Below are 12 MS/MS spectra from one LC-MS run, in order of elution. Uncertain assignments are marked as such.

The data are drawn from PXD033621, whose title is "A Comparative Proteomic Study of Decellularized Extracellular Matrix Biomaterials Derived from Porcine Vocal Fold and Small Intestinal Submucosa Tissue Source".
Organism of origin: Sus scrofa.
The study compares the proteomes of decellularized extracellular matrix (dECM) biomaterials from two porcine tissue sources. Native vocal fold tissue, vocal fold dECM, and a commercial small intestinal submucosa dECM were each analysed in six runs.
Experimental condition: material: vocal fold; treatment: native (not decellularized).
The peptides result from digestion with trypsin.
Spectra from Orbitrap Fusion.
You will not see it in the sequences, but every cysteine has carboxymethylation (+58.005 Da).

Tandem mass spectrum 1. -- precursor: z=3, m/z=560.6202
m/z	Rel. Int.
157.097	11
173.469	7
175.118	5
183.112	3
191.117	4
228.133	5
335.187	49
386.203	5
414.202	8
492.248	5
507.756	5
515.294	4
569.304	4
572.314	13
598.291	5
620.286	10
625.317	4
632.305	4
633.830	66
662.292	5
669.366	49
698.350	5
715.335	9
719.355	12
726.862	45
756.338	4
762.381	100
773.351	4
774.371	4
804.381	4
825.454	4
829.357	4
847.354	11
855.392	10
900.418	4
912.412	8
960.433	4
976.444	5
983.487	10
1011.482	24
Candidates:
1. GVAGEP[Oxidation]GRDGVPGGP[Oxidation]GLR (moderate, 70%)
2. anything else (very weak, 30%)
Fragment assignments: b2 = 157.097, y1 = 175.118, b3 = 228.133, y7(2+) = 335.187, a5 = 386.203, b5 = 414.202, y5 = 515.294, y6 = 572.314, P[Oxidation]GRDGV internal = 598.291, y13-17(2+) = 625.317, y13(2+) = 633.830, y7 = 669.366, y14(2+) = 698.350, y15(2+) = 726.862, y16(2+) = 762.381, y9 = 825.454, b9 = 855.392, b10 = 912.412, a11 = 983.487, b11 = 1011.482

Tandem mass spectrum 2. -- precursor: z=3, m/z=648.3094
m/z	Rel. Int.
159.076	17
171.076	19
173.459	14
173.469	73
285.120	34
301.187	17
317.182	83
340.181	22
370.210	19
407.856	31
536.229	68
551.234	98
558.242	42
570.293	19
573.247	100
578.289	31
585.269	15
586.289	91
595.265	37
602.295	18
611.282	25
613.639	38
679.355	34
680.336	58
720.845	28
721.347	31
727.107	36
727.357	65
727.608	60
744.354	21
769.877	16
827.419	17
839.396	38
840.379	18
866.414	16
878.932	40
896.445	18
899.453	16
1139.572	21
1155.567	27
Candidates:
1. GEP[Oxidation]GNIGFP[Oxidation]GP[Oxidation]KGPTGDP[Oxidation]GK (very weak, 35%)
2. anything else (moderate, 65%)
Fragment assignments: a2 = 159.076, P[Oxidation]GN internal = 285.120, y3 = 317.182, y6-17 = 573.247, y12(2+) = 578.289, y18(3+) = 586.289, P[Oxidation]GNIGF internal = 602.295, y14(2+) = 680.336, y8 = 744.354, y18(2+) = 878.932, y12 = 1155.567

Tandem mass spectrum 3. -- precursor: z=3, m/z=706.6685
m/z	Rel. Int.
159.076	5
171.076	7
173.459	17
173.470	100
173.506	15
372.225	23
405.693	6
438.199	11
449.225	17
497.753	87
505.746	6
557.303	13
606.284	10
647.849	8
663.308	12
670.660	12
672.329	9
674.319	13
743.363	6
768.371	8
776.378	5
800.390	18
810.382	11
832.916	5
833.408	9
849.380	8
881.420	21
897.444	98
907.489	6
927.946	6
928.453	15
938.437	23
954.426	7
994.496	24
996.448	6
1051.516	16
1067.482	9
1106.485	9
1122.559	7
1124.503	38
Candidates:
1. GEP[Oxidation]GPP[Oxidation]GPAGFAGPPGADGQPGAK (moderate, 65%)
2. anything else (very weak, 35%)
Fragment assignments: a2 = 159.076, P[Oxidation]G internal = 171.076, y4 = 372.225, P[Oxidation]GPP[Oxidation]G internal = 438.199, y10(2+) = 449.225, y11(2+) = 497.753, y6 = 557.303, y7 = 672.329, y8 = 743.363, y18(2+) = 776.378, y9 = 800.390, y19(2+) = 832.916, b10 = 849.380, y20(2+) = 881.420, y10 = 897.444, y11 = 994.496, b11 = 996.448, y12 = 1051.516, b12 = 1067.482, b13-18 = 1106.485, y13 = 1122.559, b13 = 1124.503

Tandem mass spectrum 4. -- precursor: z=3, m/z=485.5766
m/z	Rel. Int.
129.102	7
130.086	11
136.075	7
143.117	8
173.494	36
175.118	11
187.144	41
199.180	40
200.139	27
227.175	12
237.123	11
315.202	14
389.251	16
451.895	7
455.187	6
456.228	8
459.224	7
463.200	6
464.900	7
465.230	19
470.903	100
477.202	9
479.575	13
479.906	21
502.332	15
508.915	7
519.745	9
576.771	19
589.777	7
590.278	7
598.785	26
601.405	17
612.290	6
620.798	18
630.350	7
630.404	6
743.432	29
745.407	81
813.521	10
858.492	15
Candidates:
1. TINEVETQILTR with a calcium ion in place of two protons (+37.947 Da); the site is not settled (weak, 40%)
2. anything else (weak, 60%)
Fragment assignments: y1 = 175.118, a2 = 187.144, y3 = 389.251, y11(3+) = 451.895, p-18(3+) = 479.575, p-17(3+) = 479.906, y4 = 502.332, y10-17(2+) = 612.290, y10(2+) = 620.798, y5 = 630.404

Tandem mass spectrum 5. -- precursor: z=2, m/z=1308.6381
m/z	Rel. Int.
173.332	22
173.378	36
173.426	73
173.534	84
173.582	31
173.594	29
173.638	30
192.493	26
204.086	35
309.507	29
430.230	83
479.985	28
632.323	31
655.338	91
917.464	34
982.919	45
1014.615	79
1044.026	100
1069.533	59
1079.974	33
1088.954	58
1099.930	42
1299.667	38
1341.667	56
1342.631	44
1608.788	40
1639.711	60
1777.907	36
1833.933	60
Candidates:
1. GNDGSVGPVGPAGPIGSAGPP[Oxidation]GFPGAP[Oxidation]GP[Oxidation]K (very weak, 35%)
2. anything else (moderate, 65%)
Fragment assignments: y4 = 430.230, y7 = 655.338, y21(2+) = 917.464, y24(2+) = 1044.026, y11 = 1069.533, y15 = 1341.667, y18 = 1608.788, y21 = 1833.933

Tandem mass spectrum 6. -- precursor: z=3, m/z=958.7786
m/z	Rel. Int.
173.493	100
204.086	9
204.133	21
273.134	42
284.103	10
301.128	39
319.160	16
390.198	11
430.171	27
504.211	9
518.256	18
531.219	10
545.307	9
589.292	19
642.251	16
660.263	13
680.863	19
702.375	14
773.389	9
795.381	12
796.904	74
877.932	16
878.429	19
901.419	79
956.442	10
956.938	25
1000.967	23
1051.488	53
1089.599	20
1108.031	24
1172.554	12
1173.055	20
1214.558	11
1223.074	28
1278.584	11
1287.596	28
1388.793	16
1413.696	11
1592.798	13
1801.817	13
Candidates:
1. NWETEITAQPDGGKVENCAALAGAAN[Deamidated]GK (very strong, 99%)
Mods: deamidation on N26
Fragment assignments: y2 = 204.133, a2 = 273.134, b2-17 = 284.103, b2 = 301.128, y3 = 319.160, y4 = 390.198, b3 = 430.171, y6 = 518.256, b4 = 531.219, y7 = 589.292, b5-18 = 642.251, b5 = 660.263, y8 = 702.375, y17(2+) = 795.381, y19(2+) = 901.419, y20-18(2+) = 956.442, y20-17(2+) = 956.938, y21(2+) = 1000.967, y22(2+) = 1051.488, y23(2+) = 1108.031, y24(2+) = 1172.554, y24(2+) iso1 = 1173.055, y25-17(2+) = 1214.558, y25(2+) = 1223.074, b25(2+) = 1278.584, y26(2+) = 1287.596, y19 = 1801.817

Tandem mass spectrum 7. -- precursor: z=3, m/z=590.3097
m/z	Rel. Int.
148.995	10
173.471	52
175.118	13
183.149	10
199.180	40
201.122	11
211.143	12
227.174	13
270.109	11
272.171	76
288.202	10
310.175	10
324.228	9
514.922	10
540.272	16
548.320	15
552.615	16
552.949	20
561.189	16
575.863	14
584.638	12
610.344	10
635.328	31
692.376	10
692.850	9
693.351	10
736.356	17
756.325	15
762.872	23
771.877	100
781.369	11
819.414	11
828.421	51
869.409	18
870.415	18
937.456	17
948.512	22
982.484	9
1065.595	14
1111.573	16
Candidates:
1. ILASDKPYILAEELR + a calcium ion in place of two protons (+37.947 Da) (site open) (strong, 90%)
Fragment assignments: y1 = 175.118, a2 = 199.180, b2 = 227.174, y2 = 288.202, y13(3+) = 514.922, y14(3+) = 552.615, y14(3+) iso1 = 552.949, p-17(3+) = 584.638, y10(2+) = 635.328, y11(2+) = 692.850, y11(2+) iso1 = 693.351, y12(2+) = 736.356, y13-18(2+) = 762.872, y13(2+) = 771.877, y14-18(2+) = 819.414, y14(2+) = 828.421

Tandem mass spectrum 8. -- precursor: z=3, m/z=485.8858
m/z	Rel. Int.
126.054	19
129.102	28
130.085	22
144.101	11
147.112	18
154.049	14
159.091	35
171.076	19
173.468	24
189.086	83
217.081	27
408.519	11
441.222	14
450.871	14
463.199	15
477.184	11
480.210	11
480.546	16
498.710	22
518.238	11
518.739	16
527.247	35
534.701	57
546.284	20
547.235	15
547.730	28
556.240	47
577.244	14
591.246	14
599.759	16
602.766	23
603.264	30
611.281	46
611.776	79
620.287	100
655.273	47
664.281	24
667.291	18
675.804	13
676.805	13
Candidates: unassigned

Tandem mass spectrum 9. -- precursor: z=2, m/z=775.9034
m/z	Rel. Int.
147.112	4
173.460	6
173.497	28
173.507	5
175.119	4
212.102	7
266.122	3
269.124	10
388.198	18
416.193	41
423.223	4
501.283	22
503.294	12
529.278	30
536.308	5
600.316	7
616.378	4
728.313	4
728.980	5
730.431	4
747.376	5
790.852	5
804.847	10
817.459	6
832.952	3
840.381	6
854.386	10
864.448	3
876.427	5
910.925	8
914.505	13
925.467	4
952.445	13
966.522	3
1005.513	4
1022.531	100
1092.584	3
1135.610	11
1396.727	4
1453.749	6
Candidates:
1. PGGGFIPNFQLFEK (very strong, 99%)
Mods: none
Fragment assignments: y1 = 147.112, b3 = 212.102, b4 = 269.124, a5 = 388.198, b5 = 416.193, y3 = 423.223, a6 = 501.283, b6 = 529.278, y4 = 536.308, PNFQL internal = 600.316, y7 = 925.467, y8-17 = 1005.513, y8 = 1022.531, y9 = 1135.610, y12 = 1396.727, y13 = 1453.749

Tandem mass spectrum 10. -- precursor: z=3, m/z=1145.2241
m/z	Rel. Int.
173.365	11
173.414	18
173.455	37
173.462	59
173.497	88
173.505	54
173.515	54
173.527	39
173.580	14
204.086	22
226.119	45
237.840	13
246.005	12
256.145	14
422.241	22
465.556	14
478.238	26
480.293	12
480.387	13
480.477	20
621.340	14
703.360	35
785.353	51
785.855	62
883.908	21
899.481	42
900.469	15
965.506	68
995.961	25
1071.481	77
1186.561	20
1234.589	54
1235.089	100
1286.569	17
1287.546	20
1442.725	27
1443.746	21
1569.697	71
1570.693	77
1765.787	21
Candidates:
1. AVSSPVAGPAQPPPWPQPVPWSQ[Deamidated]PAFYDSSER (weak, 40%)
2. AVSSPVAGPAQPPPWPQPVPWSQPAFYDSSER as its M+1 isotope (very weak, 10%)
3. anything else (weak, 50%)
Fragment assignments (best match): AGP internal = 226.119, PQPV internal = 422.241, PPPWPQ internal = 703.360, y13(2+) = 785.855, y15(2+) = 883.908, b11 = 965.506, y9 = 1071.481, y20(2+) = 1186.561, y21(2+) = 1235.089, y11 = 1287.546, y13 = 1570.693

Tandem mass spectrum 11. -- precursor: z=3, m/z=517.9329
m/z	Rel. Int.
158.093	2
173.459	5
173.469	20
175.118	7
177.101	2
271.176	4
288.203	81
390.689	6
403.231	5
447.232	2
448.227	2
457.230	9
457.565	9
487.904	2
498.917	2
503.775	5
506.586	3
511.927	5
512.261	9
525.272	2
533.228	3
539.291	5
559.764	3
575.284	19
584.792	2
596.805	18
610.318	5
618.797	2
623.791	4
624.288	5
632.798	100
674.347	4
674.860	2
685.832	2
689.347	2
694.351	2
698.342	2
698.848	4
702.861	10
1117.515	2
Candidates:
1. FGQGLGPILLDDLR plus a calcium ion in place of two protons (+37.947 Da), site not determined (strong, 90%)
Fragment assignments: y1-17 = 158.093, y1 = 175.118, a2 = 177.101, y2-17 = 271.176, y2 = 288.203, y3 = 403.231, y7(2+) = 448.227, p-18(3+) = 511.927, p-17(3+) = 512.261, y9(2+) = 525.272, y11(2+) = 610.318, y12(2+) = 674.347, y13-17(2+) = 694.351, y13(2+) = 702.861

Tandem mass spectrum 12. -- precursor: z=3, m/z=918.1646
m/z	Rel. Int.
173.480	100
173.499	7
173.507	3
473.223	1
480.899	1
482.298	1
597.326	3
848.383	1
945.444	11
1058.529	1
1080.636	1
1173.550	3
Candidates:
1. SILSVLN[Deamidated]GLTVPIASIDIPSGWDVER (weak, 60%)
2. anything else (weak, 40%)
Fragment assignments: y8(2+) = 473.223, b5-18 = 482.298, y7 = 848.383, y8 = 945.444, y9 = 1058.529, b11-18 = 1080.636, y10 = 1173.550